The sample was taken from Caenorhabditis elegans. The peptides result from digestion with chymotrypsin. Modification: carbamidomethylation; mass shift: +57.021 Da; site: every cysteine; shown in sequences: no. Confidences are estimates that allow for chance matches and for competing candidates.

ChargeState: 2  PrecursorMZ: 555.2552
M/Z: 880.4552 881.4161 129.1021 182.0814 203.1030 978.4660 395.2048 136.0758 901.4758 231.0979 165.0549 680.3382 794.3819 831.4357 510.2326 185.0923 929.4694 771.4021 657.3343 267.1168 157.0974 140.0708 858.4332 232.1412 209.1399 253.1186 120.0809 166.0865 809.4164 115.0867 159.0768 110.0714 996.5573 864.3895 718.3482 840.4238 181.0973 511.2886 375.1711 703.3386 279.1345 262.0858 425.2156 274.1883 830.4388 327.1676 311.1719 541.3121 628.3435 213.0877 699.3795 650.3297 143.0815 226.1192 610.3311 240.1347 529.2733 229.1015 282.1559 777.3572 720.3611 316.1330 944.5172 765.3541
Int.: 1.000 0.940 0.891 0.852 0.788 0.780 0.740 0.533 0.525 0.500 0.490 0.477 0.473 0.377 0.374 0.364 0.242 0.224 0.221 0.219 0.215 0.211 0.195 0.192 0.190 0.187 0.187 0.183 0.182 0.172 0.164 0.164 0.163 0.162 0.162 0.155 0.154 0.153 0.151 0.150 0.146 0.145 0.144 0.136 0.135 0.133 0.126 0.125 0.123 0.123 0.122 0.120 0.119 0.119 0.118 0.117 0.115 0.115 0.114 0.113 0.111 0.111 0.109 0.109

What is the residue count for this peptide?
The peptide has 10 residues.

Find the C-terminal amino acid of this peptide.
The residue is tyrosine (Y).

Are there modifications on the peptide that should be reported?
No modifications to list.

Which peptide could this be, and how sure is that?
MPSNGIDGRY (confident)

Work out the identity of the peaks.
136.08,Y immonium
182.08,y(1)
229.10,b(2)
316.13,b(3)
395.20,y(3)
510.23,y(4)
680.34,y(6)
777.36,y(7)-NH3
794.38,y(7)
864.39,y(8)-NH3
881.42,y(8)
978.47,y(9)

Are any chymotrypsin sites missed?
None.

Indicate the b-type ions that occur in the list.
b2 and b3.

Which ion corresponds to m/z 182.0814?
That's y(1) at m/z 182.0814, in other words the last residue (Y), charge 1+.

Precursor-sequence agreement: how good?
The error is -1.2 ppm, given a calculated m/z of 555.2558.